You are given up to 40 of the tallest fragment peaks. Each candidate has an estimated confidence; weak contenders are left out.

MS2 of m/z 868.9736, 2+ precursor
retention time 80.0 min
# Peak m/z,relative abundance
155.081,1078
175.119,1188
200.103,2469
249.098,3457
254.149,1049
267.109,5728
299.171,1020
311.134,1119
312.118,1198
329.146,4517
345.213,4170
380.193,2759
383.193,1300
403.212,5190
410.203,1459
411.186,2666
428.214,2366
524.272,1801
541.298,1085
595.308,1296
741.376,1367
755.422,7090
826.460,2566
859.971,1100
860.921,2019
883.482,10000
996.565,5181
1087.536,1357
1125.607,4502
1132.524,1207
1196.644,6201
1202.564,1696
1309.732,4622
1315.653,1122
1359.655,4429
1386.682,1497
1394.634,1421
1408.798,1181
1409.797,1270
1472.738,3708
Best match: QAEVLAELGAPAAIPMR
How sure: almost certain
PTMs: none; Chemical formula: C76H129N21O23S; Calculated monoisotopic mass: 1735.9291 Da; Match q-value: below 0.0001; Protein's organism: Paracoccus denitrificans
Fragment matches:
883.48  y9
755.42  y7
1196.64  y12
403.21  y3
996.57  y10
1309.73  y13
329.15  b3
1125.61  y11
411.19  b4-NH3
826.46  y8
200.10  b2
428.21  b4
524.27  b5-NH3
410.20  b4-H2O
741.38  b7
595.31  b6-NH3
1409.80  y14 M+1
312.12  b3-NH3
175.12  y1
1408.80  y14
311.13  b3-H2O
859.97  prec-H2O²⁺
541.30  b5

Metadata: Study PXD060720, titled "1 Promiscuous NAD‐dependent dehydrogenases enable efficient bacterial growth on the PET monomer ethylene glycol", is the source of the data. Sample source (organism): Paracoccus denitrificans SD1. Experimental condition: material: cells. Protein digestion was performed with trypsin. The instrument in this experiment was Orbitrap Exploris 480; ions were fragmented by HCD.